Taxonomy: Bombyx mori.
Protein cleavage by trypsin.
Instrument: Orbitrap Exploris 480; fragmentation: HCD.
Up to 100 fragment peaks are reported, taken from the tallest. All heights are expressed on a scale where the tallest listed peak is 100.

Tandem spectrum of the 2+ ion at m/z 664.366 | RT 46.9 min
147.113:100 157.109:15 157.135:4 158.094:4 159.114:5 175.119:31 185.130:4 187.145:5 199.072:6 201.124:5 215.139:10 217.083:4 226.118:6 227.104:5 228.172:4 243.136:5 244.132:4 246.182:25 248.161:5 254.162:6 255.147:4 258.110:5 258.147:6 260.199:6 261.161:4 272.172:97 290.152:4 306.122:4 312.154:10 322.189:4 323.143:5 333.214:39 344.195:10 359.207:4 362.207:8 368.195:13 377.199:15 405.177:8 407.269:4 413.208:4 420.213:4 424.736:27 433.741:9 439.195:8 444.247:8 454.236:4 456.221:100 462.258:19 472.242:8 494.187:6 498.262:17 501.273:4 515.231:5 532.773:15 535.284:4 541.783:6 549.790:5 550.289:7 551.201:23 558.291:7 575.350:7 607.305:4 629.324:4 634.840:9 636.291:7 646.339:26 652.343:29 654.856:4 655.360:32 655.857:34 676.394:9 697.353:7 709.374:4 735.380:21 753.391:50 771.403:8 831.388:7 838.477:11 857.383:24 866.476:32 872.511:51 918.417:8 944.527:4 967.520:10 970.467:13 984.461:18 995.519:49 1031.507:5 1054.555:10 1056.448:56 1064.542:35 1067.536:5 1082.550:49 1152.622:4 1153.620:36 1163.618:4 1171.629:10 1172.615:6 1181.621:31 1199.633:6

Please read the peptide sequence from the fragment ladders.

The precursor appears at m/z 664.366 with charge 2+; its neutral mass is 1326.717 Da.

Reading the y ions from the C-terminus, with water plus a proton (19.018) as the start:
y1 147.113: +128.095 = K
y2 246.182: +99.069 = V
y3 333.214: +87.032 = S
y4 462.258: +129.044 = E
y6 676.394: +214.136 = maybe L/I + T; order not shown
y8 872.511: +196.117 = maybe P + V; order not shown
y 1171.629: +299.118 = a gap (residues unknown)
From the last y ion to the whole peptide (MH+): 156.10 = R

With a proton (1.007) as the starting point, the b ladder from the N-terminus reads:
b2 254.162: +253.155 = maybe P + R; order not shown
b4 456.221: +202.059 = maybe A + M, or D + S; order not shown
b6 652.343: +196.122 = maybe P + V; order not shown
b7 753.391: +101.048 = T
b8 866.476: +113.085 = L/I
b9 995.519: +129.043 = E
b10 1082.550: +87.031 = S
b11 1181.621: +99.071 = V
From: last b ion; to: whole peptide (MH+ - H2O); difference: 128.09 = K

Joining the ladders at b 254.162 and y 1171.629: 97.06 = P

These steps get as far as RP<202.059><196.122>TLESVK, leaving the gaps open. L is written for L/I.

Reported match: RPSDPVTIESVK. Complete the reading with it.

- SD: calculated 202.059, observed 202.059
- PV: calculated 196.121, observed 196.122
Total: 1326.714 Da calculated, 1326.717 Da from the precursor.

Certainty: almost certain, 99%
Matched peaks: 147.11 is y1 | 187.15 is int(TI-CO) | 199.07 is int(ES-H2O) | 201.12 is int(VT) | 215.14 is int(TI) | 217.08 is int(ES) | 228.17 is y2-H2O | 243.14 is int(IE) | 246.18 is y2 | 254.16 is b2 | 312.15 is int(DPV) | 333.21 is y3 | 368.20 is b7-H2O 2+ | 377.20 is b7 2+ | 413.21 is int(DPVT) | 424.74 is b8-H2O 2+ | 433.74 is b8 2+ | 439.20 is b4-NH3 | 444.25 is y4-H2O | 456.22 is b4 | 462.26 is y4 | 498.26 is b9 2+ | 532.77 is b10-H2O 2+ | 541.78 is b10 2+ | 652.34 is b6 | 655.36 is precursor-H2O 2+ | 655.86 is precursor-NH3 2+ | 676.39 is y6 | 735.38 is b7-H2O | 753.39 is b7 | 838.48 is a8 | 866.48 is b8 | 872.51 is y8 | 967.52 is a9 | 995.52 is b9 | 1054.56 is a10 | 1064.54 is b10-H2O | 1082.55 is b10 | 1153.62 is y11-H2O | 1163.62 is b11-H2O | 1171.63 is y11 | 1181.62 is b11